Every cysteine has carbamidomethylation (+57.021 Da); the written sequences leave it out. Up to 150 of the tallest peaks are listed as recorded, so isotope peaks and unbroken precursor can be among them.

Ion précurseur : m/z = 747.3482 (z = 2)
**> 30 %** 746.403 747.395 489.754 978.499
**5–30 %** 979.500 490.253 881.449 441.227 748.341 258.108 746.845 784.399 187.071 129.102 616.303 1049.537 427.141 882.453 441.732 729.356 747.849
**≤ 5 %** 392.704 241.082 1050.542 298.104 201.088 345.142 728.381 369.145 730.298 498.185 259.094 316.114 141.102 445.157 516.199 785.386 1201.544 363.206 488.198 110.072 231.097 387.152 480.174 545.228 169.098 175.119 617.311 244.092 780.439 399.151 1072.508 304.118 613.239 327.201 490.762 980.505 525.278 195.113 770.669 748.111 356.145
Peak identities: 175.119 (y1 +R); 616.303 (y6); 784.399 (y8 +PA); 392.704 (y8 2+); 881.449 (y9 +P); 441.227 (y9 2+); 978.499 (y10 +P); 489.754 (y10 2+); 1049.537 (y11 +A); 525.278 (y11 2+); 259.094 (b2 +EE); 316.114 (b3 +G); 445.157 (b4 +E); 516.199 (b5 +A); 613.239 (b6 +P); 241.082 (b2-H2O); 298.104 (b3-H2O); 427.141 (b4-H2O); 498.185 (b5-H2O); 231.097 (a2); 488.198 (a5); 141.102 (int AP-CO); 169.098 (int AP); 187.071 (int EG); 195.113 (int PP); 201.088 (int EA); 258.108 (int GEA); 345.142 (int ASEG); 363.206 (int APPP); 387.152 (int EGEA); 441.732 (y9 2+ 13C); 490.253 (y10 2+ 13C); 617.311 (y6 13C); 882.453 (y9 13C); 979.500 (y10 13C); 980.505 (y10 13C2); 1050.542 (y11 13C)
Interpretation: EEGEAPPPAPASEGR
Conf.: high, 99%
PTMs: none
Chemical formula: C62H96N18O25
Theoretical neutral mass: 1492.6794 Da
Mass error: +1.6 ppm
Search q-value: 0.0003
Taxon: Homo sapiens
Residues the ladder does not order: P8-A9, P10-G14

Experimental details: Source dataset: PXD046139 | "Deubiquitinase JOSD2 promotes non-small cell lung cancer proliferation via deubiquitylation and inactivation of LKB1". Species sampled: Homo sapiens. Experimental condition: material: cell lysate affinity pull-down. Proteins were proteolysed with trypsin. How were the spectra acquired? On Q Exactive Plus, using HCD.